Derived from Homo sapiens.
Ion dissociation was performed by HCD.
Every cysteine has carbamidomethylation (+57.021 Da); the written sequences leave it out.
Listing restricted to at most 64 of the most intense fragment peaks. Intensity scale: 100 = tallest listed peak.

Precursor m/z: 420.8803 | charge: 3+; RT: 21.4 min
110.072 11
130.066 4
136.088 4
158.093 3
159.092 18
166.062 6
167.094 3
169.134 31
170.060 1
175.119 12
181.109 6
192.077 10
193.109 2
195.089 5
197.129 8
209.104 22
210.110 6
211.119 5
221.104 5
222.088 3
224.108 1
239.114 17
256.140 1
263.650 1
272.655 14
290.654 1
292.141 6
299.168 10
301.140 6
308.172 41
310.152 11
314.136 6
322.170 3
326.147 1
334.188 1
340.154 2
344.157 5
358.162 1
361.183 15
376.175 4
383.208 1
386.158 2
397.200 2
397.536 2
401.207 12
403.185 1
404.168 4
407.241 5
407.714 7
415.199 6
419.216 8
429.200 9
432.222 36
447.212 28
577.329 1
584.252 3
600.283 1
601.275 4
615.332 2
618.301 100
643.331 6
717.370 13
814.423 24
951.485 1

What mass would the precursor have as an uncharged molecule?
Using (m/z − 1.00728) × 3, the mass is 1259.619 Da.

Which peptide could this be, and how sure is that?
* AHTHPVWAGER, probability 0.99

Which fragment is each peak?
y1 +R 175.119
y3 +GE 361.183
y4 +A 432.222
y5 +W 618.301
y6 +V 717.370
y7 +P 814.423
y7++ 407.714
y8 +H 951.485
y10+++ +HT 397.200
b2 +AH 209.104
b3 +T 310.152
b4 +H 447.212
b4++ 224.108
b6 +PV 643.331
b6++ 322.170
y1-NH3 158.093
y3-NH3 344.157
y5-NH3 601.275
y5-NH3++ 301.140
b3-H2O 292.141
b4-H2O 429.200
a2 181.109
a4 419.216
int PV-CO 169.134
int PV 197.129
int HT-CO 211.119
int HT-H2O 221.104
int HT 239.114
int HPV 334.188
int HTH-H2O 358.162
int HTH 376.175
int PVW 383.208
Imm-H 110.072
Imm-W 159.092
y10+++ isotope 397.536